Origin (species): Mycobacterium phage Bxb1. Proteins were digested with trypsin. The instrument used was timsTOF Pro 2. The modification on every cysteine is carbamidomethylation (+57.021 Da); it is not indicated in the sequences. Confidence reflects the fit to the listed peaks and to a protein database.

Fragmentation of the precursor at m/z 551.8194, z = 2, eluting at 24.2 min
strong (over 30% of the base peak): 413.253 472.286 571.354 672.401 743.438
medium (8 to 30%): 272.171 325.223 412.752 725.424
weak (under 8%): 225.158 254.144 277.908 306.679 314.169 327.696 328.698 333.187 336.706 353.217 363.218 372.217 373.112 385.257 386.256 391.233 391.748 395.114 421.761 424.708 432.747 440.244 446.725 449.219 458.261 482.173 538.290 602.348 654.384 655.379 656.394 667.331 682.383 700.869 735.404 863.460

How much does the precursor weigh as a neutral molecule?
With 1.00728 as the proton mass, (m/z − 1.00728) × 2 = 1101.624 Da.

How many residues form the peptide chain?
Peptide length = 9 residues.

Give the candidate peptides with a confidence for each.
FDLRVSIRP (probable, 90%)

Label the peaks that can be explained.
- y2, 272.171
- y3, 385.257
- y4, 472.286
- y5, 571.354